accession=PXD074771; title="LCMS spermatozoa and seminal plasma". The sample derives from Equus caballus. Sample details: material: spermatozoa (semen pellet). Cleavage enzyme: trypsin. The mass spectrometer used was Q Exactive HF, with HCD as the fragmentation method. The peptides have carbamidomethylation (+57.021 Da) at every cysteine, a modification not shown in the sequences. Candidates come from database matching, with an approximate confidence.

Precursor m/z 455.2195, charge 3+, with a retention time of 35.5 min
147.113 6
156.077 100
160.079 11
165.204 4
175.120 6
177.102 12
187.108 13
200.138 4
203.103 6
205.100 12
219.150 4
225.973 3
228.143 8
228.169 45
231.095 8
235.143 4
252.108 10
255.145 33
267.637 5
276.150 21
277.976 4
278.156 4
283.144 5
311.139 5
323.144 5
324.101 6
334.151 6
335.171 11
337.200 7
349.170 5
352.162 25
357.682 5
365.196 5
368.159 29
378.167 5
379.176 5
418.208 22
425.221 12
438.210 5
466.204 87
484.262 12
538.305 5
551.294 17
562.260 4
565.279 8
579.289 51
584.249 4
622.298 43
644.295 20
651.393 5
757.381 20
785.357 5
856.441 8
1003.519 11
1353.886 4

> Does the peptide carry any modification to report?
None to report.

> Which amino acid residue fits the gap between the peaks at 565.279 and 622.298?
The gap is 57.019, which matches glycine (G), residue mass 57.021.

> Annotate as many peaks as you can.
156.08 y1 | 187.11 a2 | 252.11 internal HN | 255.15 y2 | 283.14 y4^2 | 311.14 internal FY | 334.15 b3-H2O | 352.16 b3 | 365.20 internal HNI | 368.16 internal YGF | 418.21 y3 | 438.21 a4 | 466.20 b4 | 551.29 a5 | 562.26 b5-NH3 | 565.28 y4 | 579.29 b5 | 622.30 y5 | 785.36 y6

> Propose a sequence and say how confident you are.
* DVHNIYGFYVH (0.99)

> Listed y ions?
y1, y2, y3, y4, y5 and y6.

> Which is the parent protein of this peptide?
Neutral alpha-glucosidase AB (GANAB, F7C4H8), residues 592 to 602.

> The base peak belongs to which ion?
Ion: y1. m/z: 156.077. Corresponds to the last residue (H), charge 1+.